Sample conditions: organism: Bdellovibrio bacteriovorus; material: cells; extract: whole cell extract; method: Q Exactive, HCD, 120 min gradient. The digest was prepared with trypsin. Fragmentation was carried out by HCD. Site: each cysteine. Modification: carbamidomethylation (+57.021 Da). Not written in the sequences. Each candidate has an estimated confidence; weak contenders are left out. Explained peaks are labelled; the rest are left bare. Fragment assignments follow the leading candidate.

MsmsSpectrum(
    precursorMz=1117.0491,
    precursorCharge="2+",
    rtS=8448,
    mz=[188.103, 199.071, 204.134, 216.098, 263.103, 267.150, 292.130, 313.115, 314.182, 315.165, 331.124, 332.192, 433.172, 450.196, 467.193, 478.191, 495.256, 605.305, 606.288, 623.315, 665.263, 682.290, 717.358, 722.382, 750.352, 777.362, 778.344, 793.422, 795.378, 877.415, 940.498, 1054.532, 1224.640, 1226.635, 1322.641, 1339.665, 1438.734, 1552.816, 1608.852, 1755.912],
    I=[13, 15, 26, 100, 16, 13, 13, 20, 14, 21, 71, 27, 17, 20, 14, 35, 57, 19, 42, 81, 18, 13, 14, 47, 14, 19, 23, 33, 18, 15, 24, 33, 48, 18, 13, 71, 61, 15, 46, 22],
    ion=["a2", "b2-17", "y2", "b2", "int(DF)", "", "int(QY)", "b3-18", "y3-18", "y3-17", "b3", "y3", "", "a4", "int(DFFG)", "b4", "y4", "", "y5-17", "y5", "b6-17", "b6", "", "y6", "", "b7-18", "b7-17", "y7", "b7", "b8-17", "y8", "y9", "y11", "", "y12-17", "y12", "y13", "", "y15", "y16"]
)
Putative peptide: NTDFFGLVDGLNFAVQYQGK
Certainty: 99%
Precursor error: -0.7 ppm | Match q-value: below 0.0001 | Taxon: Escherichia coli | Order not shown by the fragments: N1-T2, G10-L11, G19-K20